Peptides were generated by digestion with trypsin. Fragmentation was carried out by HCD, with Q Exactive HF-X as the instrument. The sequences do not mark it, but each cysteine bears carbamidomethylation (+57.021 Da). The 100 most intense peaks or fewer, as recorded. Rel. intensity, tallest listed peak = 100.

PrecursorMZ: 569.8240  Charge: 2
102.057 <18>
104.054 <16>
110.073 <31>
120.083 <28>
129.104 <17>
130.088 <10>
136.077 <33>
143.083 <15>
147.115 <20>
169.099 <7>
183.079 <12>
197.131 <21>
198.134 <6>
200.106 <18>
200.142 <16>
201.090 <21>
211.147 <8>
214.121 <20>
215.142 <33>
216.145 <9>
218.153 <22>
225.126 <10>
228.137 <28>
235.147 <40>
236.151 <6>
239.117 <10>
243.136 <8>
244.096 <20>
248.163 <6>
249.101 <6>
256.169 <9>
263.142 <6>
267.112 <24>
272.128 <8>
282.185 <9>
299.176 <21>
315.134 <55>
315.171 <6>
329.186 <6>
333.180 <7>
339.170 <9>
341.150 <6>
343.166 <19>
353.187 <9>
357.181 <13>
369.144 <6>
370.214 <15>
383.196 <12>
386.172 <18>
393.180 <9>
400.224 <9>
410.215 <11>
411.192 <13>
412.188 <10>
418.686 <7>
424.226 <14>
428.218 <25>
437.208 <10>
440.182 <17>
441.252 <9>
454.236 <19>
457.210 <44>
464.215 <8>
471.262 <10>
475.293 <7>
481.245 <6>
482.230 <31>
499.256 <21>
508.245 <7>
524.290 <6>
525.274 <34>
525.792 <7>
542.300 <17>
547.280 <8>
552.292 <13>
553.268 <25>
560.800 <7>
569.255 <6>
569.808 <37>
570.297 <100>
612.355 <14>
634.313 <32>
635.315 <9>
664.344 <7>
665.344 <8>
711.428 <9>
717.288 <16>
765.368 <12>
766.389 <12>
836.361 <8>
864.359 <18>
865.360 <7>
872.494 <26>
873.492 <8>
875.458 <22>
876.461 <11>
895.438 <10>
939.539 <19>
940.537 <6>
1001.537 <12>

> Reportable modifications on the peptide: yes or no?
No, nothing to report.

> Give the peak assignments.
110.073: immonium H, 129.104: y1-H2O, 130.088: y1-NH3, 147.115: y1, 183.079: b2-NH3, 200.106: b2, 248.163: y2, 315.134: b3, 400.224: a4, 411.192: b4-NH3, 428.218: b4, 475.293: y4, 525.792: y9-NH3++, 612.355: y5, 664.344: b6, 711.428: y6, 939.539: y8, 940.537: y8 isotope

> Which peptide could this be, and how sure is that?
AQDLVHNLTK [0.99]

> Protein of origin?
Ferredoxin--NADP reductase (MX635_10395, A0AAW8RBF3, Carnobacterium divergens), residues 71 to 80; number of other genes with the same peptide: 1.

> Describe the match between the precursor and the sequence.
+16.9 ppm, based on a calculated m/z of 569.8144.

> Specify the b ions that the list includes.
b2, b3, b4 and b6.

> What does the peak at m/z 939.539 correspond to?
Peak m/z 939.539 -> y8: the last 8 residues (DLVHNLTK), charge 1+.